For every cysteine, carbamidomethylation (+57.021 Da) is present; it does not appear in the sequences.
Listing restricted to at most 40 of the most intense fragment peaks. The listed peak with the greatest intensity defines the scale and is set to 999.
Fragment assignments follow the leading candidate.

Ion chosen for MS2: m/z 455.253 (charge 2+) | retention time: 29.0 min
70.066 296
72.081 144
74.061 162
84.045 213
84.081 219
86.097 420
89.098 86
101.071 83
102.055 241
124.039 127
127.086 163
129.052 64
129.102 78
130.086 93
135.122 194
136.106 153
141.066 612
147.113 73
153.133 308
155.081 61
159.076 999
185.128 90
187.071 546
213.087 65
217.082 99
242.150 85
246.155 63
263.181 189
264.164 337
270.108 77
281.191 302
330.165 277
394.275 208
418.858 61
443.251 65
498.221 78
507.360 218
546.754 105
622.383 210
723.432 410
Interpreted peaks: 74.061 [immonium T], 84.045 [immonium E-18], 86.097 [immonium L/I], 101.071 [immonium Q], 102.055 [immonium E], 135.122 [y1-18], 136.106 [y1-17], 153.133 [y1], 159.076 [a2], 187.071 [b2], 217.082 [int. TD], 242.150 [int. IQ], 263.181 [y2-18], 264.164 [y2-17], 270.108 [b3-18], 281.191 [y2], 330.165 [int. TDL], 394.275 [y3], 443.251 [int. TDLI], 498.221 [b5-18], 507.360 [y4], 622.383 [y5], 723.432 [y6]
Possible sequences: {"GETDLIQK[+6.0201]": "99%"}
Monoisotopic mass: 908.4910 Da
Share of listed intensity explained: 71%
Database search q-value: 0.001
Protein's organism: Mus musculus
Observed mass: 908.491 Da
Order not fixed by the main ion series: G1-E2

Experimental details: The sample analysed here came from Mus musculus. Conditions of this sample: medium: heavy lysine (13C6-lysine) diet. The proteins underwent trypsin digestion. Recorded with HCD fragmentation (instrument: Q Exactive).